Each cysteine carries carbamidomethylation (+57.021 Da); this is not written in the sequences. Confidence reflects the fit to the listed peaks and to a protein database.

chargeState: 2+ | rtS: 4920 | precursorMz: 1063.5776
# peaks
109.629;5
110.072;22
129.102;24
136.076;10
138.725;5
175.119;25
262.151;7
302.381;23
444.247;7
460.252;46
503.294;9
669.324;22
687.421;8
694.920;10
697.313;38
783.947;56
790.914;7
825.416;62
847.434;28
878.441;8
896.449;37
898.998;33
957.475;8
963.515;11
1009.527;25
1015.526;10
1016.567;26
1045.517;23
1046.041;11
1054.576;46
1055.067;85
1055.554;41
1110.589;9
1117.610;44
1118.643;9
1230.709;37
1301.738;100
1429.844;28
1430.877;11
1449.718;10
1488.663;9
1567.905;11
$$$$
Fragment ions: 175.12 y(1) +R, 262.15 y(2) +S, 503.29 y(4) +LQ, 687.42 y(6) +AL, 1016.57 y(9) +SEI, 1117.61 y(10) +T, 1230.71 y(11) +L, 1301.74 y(12) +A, 1429.84 y(13) +K, 783.95 y(14)^2 +H, 899.00 y(16)^2 +TE, 963.52 y(17)^2 +E, 697.31 b(6), 825.42 b(7) +K, 896.45 b(8) +A, 1009.53 b(9) +L, 1110.59 b(10) +T, 878.44 b(8)-H2O, 669.32 a(6), 1054.58 precursor-H2O^2, 1055.07 precursor-NH3^2, 110.07 H immonium
Putative peptide: SLETEHKALTSEIALLQSR - secure, 99%
Elemental formula: C91H156N26O32
Precursor error: +1.3 ppm
Explained intensity: 71%
Cleavages seen: 12 of 18
Protein: Dolichyl-diphosphooligosaccharide--protein glycosyltransferase subunit 1 (RPN1, P04843)
Protein's organism: Homo sapiens

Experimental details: The sample under study is from Homo sapiens. Sample details: material: cultured breast cancer cells. Digestion: trypsin. Fragmentation technique: HCD.